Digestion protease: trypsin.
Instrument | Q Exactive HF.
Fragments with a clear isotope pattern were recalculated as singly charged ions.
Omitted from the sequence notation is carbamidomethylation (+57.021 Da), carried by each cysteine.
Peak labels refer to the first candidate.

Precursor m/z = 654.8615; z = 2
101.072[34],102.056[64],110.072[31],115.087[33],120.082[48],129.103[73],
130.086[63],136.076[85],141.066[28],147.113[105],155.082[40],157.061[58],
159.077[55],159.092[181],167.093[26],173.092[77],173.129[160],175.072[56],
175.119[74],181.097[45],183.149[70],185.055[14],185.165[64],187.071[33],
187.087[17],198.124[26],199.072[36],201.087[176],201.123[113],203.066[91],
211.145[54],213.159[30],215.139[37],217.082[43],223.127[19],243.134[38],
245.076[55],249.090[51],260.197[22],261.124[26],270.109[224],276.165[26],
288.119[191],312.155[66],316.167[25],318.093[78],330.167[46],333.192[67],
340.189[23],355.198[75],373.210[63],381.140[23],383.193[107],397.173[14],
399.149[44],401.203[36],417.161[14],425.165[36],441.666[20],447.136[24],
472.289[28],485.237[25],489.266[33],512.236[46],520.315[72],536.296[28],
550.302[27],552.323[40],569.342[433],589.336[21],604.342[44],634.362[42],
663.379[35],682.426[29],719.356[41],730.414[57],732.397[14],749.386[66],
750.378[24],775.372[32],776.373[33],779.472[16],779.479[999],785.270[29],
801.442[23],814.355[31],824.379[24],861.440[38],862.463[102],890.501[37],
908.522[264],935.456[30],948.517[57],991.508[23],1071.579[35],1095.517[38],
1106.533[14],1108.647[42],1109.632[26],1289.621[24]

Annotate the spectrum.
102.056 imm E
173.092 a2
173.129 internal-SI-CO
175.119 y1
183.149 internal-PL-CO
199.072 internal-ES-H2O
201.087 b2
201.123 internal-SI
211.145 internal-PL
215.139 internal-IE-CO
217.082 internal-ES
243.134 internal-IE
270.109 b3-H2O
276.165 y2
288.119 b3
312.155 internal-ESI-H2O
330.167 internal-ESI
340.189 internal-IEP
373.210 a4
383.193 b4-H2O
401.203 b4
472.289 y4
512.236 b5-H2O
569.342 y5
682.426 y6
779.479 y7
908.522 y8
1108.647 y10

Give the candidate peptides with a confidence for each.
AESIEPLPPVTR
Estimated probability: 99%

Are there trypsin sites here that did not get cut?
No missed sites.

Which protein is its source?
RNA polymerase II degradation factor 1 (BJF96_g7693, A0AA44WD98), residues 263 to 274; the same sequence is also encoded elsewhere (other genes: 1).

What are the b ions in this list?
b2, b3 and b4.

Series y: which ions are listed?
y1, y2, y4, y5, y6, y7, y8 and y10.